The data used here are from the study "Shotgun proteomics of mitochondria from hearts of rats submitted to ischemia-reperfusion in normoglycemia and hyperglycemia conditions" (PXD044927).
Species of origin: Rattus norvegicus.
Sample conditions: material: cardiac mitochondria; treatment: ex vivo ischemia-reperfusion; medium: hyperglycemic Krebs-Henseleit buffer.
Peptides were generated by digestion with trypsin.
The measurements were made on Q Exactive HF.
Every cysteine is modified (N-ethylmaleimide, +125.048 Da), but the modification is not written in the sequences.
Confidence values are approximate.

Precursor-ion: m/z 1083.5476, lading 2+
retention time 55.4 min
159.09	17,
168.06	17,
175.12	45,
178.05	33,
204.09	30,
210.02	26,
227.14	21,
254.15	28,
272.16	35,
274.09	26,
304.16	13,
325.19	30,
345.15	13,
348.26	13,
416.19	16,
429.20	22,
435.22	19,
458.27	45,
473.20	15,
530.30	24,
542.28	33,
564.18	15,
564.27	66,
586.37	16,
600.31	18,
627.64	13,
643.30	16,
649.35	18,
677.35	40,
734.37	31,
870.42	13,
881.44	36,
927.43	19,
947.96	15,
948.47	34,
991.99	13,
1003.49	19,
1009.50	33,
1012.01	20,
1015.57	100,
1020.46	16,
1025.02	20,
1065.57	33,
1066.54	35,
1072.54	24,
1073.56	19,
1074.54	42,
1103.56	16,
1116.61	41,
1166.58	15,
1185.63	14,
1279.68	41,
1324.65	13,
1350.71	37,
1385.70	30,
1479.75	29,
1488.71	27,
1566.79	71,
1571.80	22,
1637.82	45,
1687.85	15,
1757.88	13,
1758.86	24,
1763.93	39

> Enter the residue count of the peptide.
A total of 20 residues.

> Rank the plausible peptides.
LASAWASEAYTPQGFKPVSR (confidence 99%)

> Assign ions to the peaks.
1015.57 -> y9+, 1566.79 -> y14+, 1637.82 -> y15+, 458.27 -> y4+, 175.12 -> y1+, 1074.54 -> prec-H2O++, 1116.61 -> y10+, 1279.68 -> y11+, 1350.71 -> y12+, 272.16 -> b3+, 948.47 -> y17++ isotope, 325.19 -> b4-H2O+, 1479.75 -> y13+, 254.15 -> b3-H2O+, 600.31 -> b6+, 159.09 -> imm. W, 586.37 -> y5+, 416.19 -> int ASAW, 947.96 -> y17++, 345.15 -> int SAW

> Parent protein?
Cytochrome c oxidase subunit 7A2-like, mitochondrial (Cox7a2l, A0A8I6GHX2), residues 12 to 31; number of other genes with the same peptide: 1.

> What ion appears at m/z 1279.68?
m/z 1279.68 = y11+; the last 11 residues (YTPQGFKPVSR), charge 1+.